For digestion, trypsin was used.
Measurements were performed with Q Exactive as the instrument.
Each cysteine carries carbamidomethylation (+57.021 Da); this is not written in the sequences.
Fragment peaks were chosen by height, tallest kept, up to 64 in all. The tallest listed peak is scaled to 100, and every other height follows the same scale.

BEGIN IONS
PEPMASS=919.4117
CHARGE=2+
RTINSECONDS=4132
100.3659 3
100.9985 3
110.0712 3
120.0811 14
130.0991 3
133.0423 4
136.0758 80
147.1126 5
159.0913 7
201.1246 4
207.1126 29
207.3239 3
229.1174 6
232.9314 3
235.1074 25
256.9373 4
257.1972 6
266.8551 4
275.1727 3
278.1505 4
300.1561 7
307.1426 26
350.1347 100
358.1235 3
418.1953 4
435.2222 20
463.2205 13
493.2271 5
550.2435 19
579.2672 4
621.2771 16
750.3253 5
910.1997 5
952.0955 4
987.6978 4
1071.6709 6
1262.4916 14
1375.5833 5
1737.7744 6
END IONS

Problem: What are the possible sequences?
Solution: YADLISDFYEAGWCK
Confidence: high

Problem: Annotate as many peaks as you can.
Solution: 120.0811 [immonium F], 133.0423 [immonium C(cam)], 136.0758 [immonium Y], 147.1126 [y1], 159.0913 [immonium W], 201.1246 [int(IS)], 207.1126 [a2], 229.1174 [int(DL)], 235.1074 [b2], 300.1561 [int(ADL)], 307.1426 [y2], 350.1347 [b3], 435.2222 [a4], 463.2205 [b4], 493.2271 [y3], 550.2435 [y4], 621.2771 [y5], 750.3253 [y6], 1262.4916 [y10], 1375.5833 [y11]

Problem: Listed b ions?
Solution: b2, b3 and b4.

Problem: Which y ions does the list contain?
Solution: y1, y2, y3, y4, y5, y6, y10 and y11.

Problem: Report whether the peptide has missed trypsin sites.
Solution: Missed cleavages: none.

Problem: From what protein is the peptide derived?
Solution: TetR family transcriptional regulator (TPE_0472, S5ZY74, Treponema pedis), residues 196 to 210.